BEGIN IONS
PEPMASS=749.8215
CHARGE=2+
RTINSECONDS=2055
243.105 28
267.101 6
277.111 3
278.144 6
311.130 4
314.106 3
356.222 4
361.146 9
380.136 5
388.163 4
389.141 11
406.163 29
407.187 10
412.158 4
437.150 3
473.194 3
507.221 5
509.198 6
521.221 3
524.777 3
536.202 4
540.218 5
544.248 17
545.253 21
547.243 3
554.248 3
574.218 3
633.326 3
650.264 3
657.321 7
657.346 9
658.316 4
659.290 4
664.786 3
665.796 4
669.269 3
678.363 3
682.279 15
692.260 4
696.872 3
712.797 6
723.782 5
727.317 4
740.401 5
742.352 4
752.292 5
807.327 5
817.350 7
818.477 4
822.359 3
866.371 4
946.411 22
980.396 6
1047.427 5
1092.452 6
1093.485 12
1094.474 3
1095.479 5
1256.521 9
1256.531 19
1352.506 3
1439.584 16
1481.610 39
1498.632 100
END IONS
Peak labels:
m/z 544.248: y_4
m/z 657.346: y_5
m/z 946.411: y_7
m/z 1093.485: y_8
m/z 547.243: y_8 2+
m/z 1256.531: y_9
m/z 243.105: b_2
m/z 682.279: b_5
m/z 1092.452: b_8
m/z 388.163: b_3-H2O
m/z 389.141: b_3-NH3
m/z 1498.632: parent
m/z 437.150: internal FEC(+57.02)
m/z 540.218: internal EC(+57.02)IH
Interpretation: (+57.02)-NAYFEC(+57.02)IHEMK
Confidence: 65%
Measured neutral mass: 1497.628 Da

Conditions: Enzyme used for proteolysis: trypsin.